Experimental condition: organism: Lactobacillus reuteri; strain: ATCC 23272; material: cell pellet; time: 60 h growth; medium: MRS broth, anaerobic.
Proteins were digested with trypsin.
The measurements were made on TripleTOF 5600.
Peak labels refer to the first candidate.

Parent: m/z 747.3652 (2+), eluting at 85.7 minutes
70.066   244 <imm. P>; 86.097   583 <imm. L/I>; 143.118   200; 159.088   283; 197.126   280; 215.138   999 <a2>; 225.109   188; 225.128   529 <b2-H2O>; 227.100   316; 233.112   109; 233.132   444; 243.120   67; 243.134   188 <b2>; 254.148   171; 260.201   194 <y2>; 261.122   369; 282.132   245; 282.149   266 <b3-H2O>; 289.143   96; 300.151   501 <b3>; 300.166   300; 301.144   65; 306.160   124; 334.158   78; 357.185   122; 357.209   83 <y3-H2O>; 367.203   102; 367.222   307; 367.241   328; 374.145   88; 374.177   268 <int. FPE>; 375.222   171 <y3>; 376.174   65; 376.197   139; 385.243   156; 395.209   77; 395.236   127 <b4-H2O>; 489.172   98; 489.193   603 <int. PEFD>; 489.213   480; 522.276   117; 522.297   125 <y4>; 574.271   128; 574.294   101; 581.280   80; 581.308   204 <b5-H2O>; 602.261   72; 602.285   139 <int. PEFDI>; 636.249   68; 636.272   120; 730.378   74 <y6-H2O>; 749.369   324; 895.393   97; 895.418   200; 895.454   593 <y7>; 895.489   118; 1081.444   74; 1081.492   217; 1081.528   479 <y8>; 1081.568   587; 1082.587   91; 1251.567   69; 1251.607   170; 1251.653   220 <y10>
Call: EIGIWFPEFDIK (very strong)
Modified residues: none | Intensity explained: 45% | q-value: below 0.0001 | From protein: Nucleoside diphosphate kinase (Lreu_0202, A5VHZ8) | Location: 133-144 | Taxon: Limosilactobacillus reuteri | Precursor neutral mass: 1492.716 Da